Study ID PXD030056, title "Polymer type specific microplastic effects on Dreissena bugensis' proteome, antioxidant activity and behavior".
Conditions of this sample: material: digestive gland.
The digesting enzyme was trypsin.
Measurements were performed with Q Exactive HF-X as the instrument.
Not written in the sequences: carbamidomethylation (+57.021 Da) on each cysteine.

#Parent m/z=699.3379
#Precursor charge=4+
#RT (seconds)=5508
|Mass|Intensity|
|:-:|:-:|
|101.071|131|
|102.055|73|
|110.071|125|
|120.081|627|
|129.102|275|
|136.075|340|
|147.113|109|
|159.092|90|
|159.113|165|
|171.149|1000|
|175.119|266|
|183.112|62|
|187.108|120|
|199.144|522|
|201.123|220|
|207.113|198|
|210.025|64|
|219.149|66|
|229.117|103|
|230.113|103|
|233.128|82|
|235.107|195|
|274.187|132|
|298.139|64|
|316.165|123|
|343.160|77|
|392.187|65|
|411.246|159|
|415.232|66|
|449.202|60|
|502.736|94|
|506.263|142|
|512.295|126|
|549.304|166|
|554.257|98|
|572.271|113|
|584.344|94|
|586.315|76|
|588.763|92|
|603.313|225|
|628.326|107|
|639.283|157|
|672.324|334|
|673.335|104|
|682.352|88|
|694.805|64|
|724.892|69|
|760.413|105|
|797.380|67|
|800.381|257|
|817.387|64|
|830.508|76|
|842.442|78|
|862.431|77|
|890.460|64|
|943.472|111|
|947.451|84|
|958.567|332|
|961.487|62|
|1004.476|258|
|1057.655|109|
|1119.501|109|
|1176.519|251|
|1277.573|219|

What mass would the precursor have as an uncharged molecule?
The expression (m/z − 1.00728) × 4 evaluates to 2793.322 Da.

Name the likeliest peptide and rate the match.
{"VVFSVDGDKLVETQTGDGFQCTHVR": 0.99}

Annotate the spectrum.
y1 175.119 | y2 274.187 | y3 411.246 | y4 512.295 | y5 672.324 | y6 800.381 | y7 947.451 | y8 1004.476 | y8++ 502.736 | y9 1119.501 | y10 1176.519 | y10++ 588.763 | y11 1277.573 | y11++ 639.283 | b2 199.144 | y12-NH3++ 694.805 | b4-H2O 415.232 | a2 171.149 | internal SV-CO 159.113 | internal SV 187.108 | internal VE-CO 201.123 | internal FS-CO 207.113 | internal VE 229.117 | internal TQ 230.113 | internal FS 235.107 | internal FSVD 449.202 | immonium Q 101.071 | immonium E 102.055 | immonium H 110.071 | immonium F 120.081

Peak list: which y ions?
y1, y2, y3, y4, y5, y6, y7, y8, y9, y10 and y11.

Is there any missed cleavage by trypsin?
Cleavage was missed after K9, for a total of 1.